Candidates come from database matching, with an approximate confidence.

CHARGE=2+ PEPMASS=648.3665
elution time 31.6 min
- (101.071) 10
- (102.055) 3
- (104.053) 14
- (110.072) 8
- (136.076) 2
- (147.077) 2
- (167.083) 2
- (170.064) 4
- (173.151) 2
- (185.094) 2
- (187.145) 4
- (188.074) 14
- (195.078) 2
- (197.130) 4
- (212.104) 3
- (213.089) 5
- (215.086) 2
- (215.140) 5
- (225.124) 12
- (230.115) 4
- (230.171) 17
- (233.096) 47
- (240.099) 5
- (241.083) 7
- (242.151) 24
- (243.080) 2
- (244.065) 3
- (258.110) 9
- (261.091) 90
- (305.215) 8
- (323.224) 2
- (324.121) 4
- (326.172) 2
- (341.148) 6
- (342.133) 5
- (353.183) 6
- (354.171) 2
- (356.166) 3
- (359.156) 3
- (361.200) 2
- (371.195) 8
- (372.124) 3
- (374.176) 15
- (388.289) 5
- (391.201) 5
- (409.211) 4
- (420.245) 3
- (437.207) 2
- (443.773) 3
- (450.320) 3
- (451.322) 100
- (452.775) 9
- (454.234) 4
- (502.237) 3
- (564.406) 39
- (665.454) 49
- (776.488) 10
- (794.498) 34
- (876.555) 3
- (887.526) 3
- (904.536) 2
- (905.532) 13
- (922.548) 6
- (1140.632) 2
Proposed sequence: [Acetyl]-M[Oxidation]ALQETLK[TMTpro]
Posterior probability: 0.65
Next best: [Acetyl]-M[Oxidation]ALEQTLK[TMTpro] (0.10)
Observed mass: 1294.718 Da
Annotated peaks under the best match: 101.07: imm Q, 102.06: imm E, 104.05: imm M, 187.15: internal TL-CO, 197.13: internal TL-H2O, 215.14: internal TL, 230.12: internal QE-CO, 233.10: a2, 240.10: internal QE-H2O, 242.15: internal LQ, 243.08: b2-H2O, 258.11: internal QE, 261.09: b2, 305.22: tag ion, 341.15: internal QET-H2O, 353.18: internal LQE-H2O, 356.17: b3-H2O, 359.16: internal QET, 371.20: internal LQE, 374.18: b3, 451.32: y1, 452.78: y5-H2O^2, 502.24: b4, 564.41: y2, 665.45: y3, 776.49: y4-H2O, 794.50: y4, 905.53: y5-NH3, 922.55: y5

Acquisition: Biological source: Mus musculus. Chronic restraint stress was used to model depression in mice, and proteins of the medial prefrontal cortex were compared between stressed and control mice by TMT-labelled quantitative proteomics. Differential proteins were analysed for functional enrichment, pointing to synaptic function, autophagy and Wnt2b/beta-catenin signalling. Conditions of this sample: material: medial prefrontal cortex. Digest: trypsin. Spectrometer: Orbitrap Fusion Lumos.